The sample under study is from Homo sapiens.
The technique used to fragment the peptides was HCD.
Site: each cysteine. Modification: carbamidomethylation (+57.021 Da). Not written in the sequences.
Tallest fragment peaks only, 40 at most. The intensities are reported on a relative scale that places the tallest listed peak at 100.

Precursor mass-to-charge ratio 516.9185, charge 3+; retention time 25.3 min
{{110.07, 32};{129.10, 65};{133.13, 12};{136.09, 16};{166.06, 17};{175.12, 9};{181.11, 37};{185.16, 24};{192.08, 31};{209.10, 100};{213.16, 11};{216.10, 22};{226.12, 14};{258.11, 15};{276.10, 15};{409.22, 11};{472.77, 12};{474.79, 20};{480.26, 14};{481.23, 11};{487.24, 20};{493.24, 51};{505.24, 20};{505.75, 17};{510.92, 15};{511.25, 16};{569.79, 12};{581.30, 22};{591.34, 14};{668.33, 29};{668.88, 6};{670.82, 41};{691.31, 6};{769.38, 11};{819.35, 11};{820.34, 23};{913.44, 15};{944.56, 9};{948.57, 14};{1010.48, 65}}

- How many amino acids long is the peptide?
  15 amino acid residues.

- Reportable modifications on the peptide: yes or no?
  No.

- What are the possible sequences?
  AHSDKPGSTSTASFR (0.99)

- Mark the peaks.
  y1 (175.12), y3 (409.22), y4 (480.26), y5 (581.30), y6 (668.33), y7 (769.38), y9 (913.44), y10 (1010.48), y10^2+ (505.75), y11^2+ (569.79), y13^2+ (670.82), y14^3+ (493.24), b2 (209.10), a2 (181.11), prec-H2O^3+ (510.92), prec-NH3^3+ (511.25), imm. H (110.07)